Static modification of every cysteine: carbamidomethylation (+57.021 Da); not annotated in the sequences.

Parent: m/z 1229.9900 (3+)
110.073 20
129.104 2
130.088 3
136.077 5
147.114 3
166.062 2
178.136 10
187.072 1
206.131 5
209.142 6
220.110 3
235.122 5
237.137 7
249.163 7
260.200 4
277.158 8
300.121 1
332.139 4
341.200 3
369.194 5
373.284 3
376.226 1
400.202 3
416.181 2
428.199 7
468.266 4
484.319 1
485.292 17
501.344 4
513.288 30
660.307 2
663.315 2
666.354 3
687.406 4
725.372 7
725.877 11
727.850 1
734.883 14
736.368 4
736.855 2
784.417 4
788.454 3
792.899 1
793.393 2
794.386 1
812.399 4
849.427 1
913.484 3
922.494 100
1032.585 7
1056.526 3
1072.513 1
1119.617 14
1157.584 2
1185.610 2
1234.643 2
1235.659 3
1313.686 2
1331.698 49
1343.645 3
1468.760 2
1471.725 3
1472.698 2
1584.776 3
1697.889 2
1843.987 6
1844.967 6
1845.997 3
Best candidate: (ac)-RSSWLVAGKADPPLPARLYVHPDSPFTGEQLLK
Match confidence: very likely, 90%
Modified residues: acetylation on the N-terminus; Formula: C170H263N45O47; Calculated monoisotopic mass: 3686.9573 Da; Bond coverage: 14 of 32; Stretches of unproven order: R1-R17, L18-Y19, G28-E29
Annotation: 147.114 y1+, 260.200 y2+, 373.284 y3+, 501.344 y4+, 687.406 y6+, 788.454 y7+, 468.266 y8++, 1032.585 y9+, 1119.617 y10+, 1234.643 y11+, 1331.698 y12+, 666.354 y12++, 1468.760 y13+, 734.883 y13++, 784.417 y14++, 1843.987 y16+, 922.494 y16++, 129.104 y1-H2O+, 130.088 y1-NH3+, 484.319 y4-NH3+, 1313.686 y12-H2O+, 725.877 y13-H2O++, 913.484 y16-H2O++, 187.072 AD internal, 209.142 VH-CO internal, 235.122 HP internal, 237.137 VH internal, 249.163 LY-CO internal, 277.158 LY internal, 300.121 PDS internal, 376.226 LYV internal, 400.202 YVH internal, 416.181 TGEQ internal, 513.288 LYVH internal, 660.307 PFTGEQ internal, 110.073 imm H, 136.077 imm Y

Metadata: Taxonomy: Homo sapiens. MS2 fragmentation method: HCD.